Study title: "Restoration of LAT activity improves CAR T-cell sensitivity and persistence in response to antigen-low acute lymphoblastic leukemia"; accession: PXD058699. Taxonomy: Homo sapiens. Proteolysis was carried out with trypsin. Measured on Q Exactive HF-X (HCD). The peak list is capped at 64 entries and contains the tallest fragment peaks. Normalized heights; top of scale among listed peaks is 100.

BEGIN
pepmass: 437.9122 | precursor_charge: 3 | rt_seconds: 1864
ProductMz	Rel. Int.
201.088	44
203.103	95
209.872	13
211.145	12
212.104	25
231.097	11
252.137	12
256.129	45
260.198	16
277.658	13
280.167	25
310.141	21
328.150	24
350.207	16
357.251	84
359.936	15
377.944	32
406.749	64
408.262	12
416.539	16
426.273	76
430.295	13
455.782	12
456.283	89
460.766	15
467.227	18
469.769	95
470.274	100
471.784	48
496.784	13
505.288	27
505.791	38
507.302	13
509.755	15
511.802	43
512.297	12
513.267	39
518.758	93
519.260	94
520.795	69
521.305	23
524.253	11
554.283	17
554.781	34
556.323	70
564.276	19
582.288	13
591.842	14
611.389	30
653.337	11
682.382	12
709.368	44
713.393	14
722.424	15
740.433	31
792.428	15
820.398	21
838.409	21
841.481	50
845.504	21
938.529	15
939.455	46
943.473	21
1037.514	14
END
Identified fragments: 350.207 y5++; 406.749 y6++; 456.283 y7++; 556.323 y9++; 591.842 y10++; 201.088 b2; 682.382 y5-NH3; 511.802 y8-H2O++
Suggested sequence: EAAEVLQNNR[Label:13C(6)]R[Label:13C(6)], probability 99%
Modifications: a heavy SILAC label on R10 and a heavy SILAC label on R11; Elemental formula: C40[13C]12H90N20O19; Monoisotopic mass: 1310.7094 Da; Mass error: +4.1 ppm; Intensity explained: 17%; Species: Homo sapiens; Observed mass: 1310.715 Da; Stretches of unproven order: A3-E4, Q7-R11